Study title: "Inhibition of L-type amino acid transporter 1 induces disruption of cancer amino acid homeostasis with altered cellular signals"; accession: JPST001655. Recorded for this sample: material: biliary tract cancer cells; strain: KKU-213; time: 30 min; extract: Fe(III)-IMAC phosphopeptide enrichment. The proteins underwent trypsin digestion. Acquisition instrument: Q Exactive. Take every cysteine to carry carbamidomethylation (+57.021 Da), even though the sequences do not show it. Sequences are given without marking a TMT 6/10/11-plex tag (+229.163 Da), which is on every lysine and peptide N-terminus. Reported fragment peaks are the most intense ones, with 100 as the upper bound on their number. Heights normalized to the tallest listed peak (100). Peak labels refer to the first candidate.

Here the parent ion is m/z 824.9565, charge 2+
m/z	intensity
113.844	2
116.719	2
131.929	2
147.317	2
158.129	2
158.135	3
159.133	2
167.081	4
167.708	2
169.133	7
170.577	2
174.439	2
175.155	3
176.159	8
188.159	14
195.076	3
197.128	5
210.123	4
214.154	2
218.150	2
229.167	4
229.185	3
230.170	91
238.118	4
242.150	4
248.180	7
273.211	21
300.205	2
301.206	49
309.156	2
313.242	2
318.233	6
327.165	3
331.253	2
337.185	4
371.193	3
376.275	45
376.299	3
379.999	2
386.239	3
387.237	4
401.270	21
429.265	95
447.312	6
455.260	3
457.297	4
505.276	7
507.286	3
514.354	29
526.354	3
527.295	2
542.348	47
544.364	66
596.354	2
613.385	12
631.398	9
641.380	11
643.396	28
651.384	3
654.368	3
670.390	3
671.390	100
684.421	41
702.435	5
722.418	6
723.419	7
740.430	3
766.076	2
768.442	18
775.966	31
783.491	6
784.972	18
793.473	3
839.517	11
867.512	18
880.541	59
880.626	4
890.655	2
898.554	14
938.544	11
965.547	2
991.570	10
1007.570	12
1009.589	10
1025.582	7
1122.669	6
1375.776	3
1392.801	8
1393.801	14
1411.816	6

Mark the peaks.
y1 +K = 376.275, y2 +A = 447.312, y3 +P = 544.364, b1 +A = 301.206, b2 +Q = 429.265, b3 +L = 542.348, b4 +E = 671.390, b5 +P = 768.442, b6 +V = 867.512, b7 +A = 938.544, y3-18 = 526.354, y4-98 = 613.385, y5-98 = 684.421, y6-98 = 783.491, y7-98 = 880.541, y8-98 = 1009.589, y9-98 = 1122.669, b4-17 = 654.368, b8-98 = 1007.570, a1 = 273.211, a2 = 401.270, a3 = 514.354, a4 = 643.396, a6 = 839.517, parent-98(2+) = 775.966, PV-28 internal = 169.133, PV internal = 197.128, QL-28 internal = 214.154, QL internal = 242.150, QLE internal = 371.193, tag ion = 230.170

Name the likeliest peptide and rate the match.
AQLEPVAS[+79.9663]PAK
Match confidence: confident

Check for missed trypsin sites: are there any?
Zero missed sites.